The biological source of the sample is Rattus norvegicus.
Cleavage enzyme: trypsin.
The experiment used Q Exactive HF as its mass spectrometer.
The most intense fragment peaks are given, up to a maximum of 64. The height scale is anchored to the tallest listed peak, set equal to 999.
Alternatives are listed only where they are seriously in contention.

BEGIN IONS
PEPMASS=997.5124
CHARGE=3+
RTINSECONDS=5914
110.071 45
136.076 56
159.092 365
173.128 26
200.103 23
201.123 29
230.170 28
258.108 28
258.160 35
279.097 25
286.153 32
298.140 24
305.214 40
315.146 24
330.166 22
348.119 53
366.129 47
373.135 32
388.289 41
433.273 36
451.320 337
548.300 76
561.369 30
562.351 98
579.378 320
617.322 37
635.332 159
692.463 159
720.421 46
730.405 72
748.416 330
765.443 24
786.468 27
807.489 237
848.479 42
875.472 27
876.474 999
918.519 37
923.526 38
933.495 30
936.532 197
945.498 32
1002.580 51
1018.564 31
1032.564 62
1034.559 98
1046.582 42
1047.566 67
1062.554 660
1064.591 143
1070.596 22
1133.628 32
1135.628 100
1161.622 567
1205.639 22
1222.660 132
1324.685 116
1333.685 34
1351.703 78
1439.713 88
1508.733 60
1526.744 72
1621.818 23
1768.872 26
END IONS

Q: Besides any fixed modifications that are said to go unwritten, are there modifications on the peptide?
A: Yes. To report: a TMTpro tag on the N-terminus and a TMTpro tag on K20.

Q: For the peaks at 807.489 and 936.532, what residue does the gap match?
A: The two peaks differ by 129.043; this matches glutamate (E), residue mass 129.043.

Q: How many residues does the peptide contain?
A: The peptide is 20 residues long.

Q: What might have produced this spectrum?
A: [+304.2071]-QDSIQWVYDSLESAQEDIQK[+304.2071] - 99%

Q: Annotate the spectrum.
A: 136.08 immonium Y, 159.09 immonium W, 173.13 int(SI-CO), 200.10 int(AQ), 201.12 int(SI), 258.11 int(QE), 258.16 int(WV-CO), 279.10 int(YD), 286.15 int(WV), 305.21 cleaved tag, 315.15 int(QW), 330.17 int(SLE), 348.12 int(YDS-H2O), 366.13 int(YDS), 373.14 int(QED), 433.27 b_1, 451.32 y_1, 548.30 b_2, 561.37 y_2-H2O, 562.35 y_2-NH3, 579.38 y_2, 617.32 b_3-H2O, 635.33 b_3, 692.46 y_3, 720.42 a_4, 730.41 b_4-H2O, 748.42 b_4, 807.49 y_4, 848.48 a_5, 876.47 b_5, 918.52 y_5-H2O, 936.53 y_5, 1034.56 a_6, 1046.58 y_6-H2O, 1047.57 y_6-NH3, 1062.55 b_6, 1064.59 y_6, 1133.63 a_7, 1135.63 y_7, 1161.62 b_7, 1205.64 y_8-NH3, 1222.66 y_8, 1324.69 b_8, 1333.69 y_9-H2O, 1351.70 y_9, 1439.71 b_9, 1508.73 b_10-H2O, 1526.74 b_10, 1621.82 b_11-H2O, 1768.87 b_12